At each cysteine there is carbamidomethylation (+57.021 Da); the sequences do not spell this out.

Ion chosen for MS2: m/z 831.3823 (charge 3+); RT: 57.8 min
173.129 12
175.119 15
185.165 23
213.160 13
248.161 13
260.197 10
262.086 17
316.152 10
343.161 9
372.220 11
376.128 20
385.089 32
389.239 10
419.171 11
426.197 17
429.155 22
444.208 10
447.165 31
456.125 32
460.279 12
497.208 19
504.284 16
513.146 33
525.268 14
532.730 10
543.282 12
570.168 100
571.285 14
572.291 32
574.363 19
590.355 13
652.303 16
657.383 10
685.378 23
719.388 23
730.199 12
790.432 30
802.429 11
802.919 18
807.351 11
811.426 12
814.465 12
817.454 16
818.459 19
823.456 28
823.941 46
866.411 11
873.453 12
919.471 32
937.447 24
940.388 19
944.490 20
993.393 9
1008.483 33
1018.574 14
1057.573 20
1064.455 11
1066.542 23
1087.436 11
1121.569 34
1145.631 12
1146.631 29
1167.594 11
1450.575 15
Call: VHM(ox)LYM(ox)ADASSSTFEAESAALTK
Assignment confidence: 90%
Modified residues: oxidation on M3 and oxidation on M6; Error: +0.2 ppm; Bonds covered: 10 of 22; From protein: Protein disulfide-isomerase (Pdi3, D7FM90); Neutral mass: 2491.125 Da; Residues the ladder does not order: V1-M6, A7-D8, S18-L21, T22-K23
Matched peaks: 248.161 is y2+ | 497.208 is b8++ | 525.268 is y10-NH3++ | 532.730 is b9++ | 590.355 is y6+ | 719.388 is y7+ | 790.432 is y8+ | 807.351 is b6+ | 919.471 is y9+ | 1064.455 is b9+ | 1066.542 is y10+ | 1167.594 is y11+

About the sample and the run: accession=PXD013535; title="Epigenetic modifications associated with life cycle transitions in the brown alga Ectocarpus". This sample is of Ectocarpus siliculosus origin. Conditions of this sample: strain: Ec32; material: histones from isolated nuclei; extract: acid-extracted histones, SDS-PAGE gel band, protease digest. Digestion enzyme: trypsin. How were the spectra acquired? On Q Exactive HF-X, using HCD.